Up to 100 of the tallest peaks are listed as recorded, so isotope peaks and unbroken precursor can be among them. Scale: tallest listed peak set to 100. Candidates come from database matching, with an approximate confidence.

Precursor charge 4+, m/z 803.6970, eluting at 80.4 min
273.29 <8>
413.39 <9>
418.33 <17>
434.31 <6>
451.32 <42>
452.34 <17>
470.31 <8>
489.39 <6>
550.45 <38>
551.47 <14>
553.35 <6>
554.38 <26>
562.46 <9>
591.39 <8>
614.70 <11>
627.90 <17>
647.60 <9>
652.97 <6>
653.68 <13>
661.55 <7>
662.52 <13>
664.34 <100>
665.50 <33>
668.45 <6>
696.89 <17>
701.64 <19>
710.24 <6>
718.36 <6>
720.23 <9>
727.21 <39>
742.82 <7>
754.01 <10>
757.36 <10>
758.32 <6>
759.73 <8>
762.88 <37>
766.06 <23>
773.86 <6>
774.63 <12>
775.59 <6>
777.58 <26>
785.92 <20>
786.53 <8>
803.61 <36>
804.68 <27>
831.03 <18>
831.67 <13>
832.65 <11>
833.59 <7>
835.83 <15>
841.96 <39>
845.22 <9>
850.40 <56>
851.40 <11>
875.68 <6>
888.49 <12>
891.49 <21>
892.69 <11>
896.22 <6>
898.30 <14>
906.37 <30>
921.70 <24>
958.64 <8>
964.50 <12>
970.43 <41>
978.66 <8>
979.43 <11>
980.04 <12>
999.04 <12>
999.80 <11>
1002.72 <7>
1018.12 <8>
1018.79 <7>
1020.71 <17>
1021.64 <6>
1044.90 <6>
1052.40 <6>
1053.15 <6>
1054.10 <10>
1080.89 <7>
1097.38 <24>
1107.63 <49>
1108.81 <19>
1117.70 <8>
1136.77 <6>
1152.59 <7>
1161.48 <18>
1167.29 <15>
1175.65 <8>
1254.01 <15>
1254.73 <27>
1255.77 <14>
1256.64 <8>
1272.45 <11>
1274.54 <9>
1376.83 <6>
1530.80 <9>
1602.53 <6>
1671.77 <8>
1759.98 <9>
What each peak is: 451.32 -> y1; 550.45 -> y2; 664.34 -> y3; 777.58 -> y4; 891.49 -> y5; 1020.71 -> y6; 727.21 -> y7²⁺; 762.88 -> y8²⁺; 841.96 -> y10²⁺; 906.37 -> y11²⁺; 980.04 -> y12²⁺; 653.68 -> y12³⁺; 1053.15 -> y13²⁺; 1117.70 -> y14²⁺; 418.33 -> b1; 489.39 -> b2; 661.55 -> b4; 774.63 -> b5; 978.66 -> b7; 1107.63 -> b8; 1254.73 -> b9; 627.90 -> b9²⁺; 701.64 -> b10²⁺; 1530.80 -> b11; 766.06 -> b11²⁺; 1759.98 -> b14; 1161.48 -> b16²⁺; 434.31 -> y1-NH3; 1002.72 -> y6-H2O; 452.34 -> y1 M+1; 551.47 -> y2 M+1; 665.50 -> y3 M+1; 775.59 -> b5 M+1; 892.69 -> y5 M+1; 1021.64 -> y6 M+1; 1108.81 -> b8 M+1; 1255.77 -> b9 M+1
Interpretation: [iTRAQ8plex]-LAGDLGFEFFEASAK[iTRAQ8plex]ENINVK[iTRAQ8plex]
Conf.: 0.99
Also possible: nothing close
Formula: C126[13C]21H231N34[15N]3O42
Calculated mass: 3210.7693 Da
Explained intensity: 51%

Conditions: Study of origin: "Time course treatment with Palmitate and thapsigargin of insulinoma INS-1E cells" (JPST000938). This one is from Rattus rattus. Proteolysis was carried out with trypsin. Instrument: LTQ Orbitrap Velos; fragmentation: CID. MS2 resolution: low (0.5 m/z tolerance).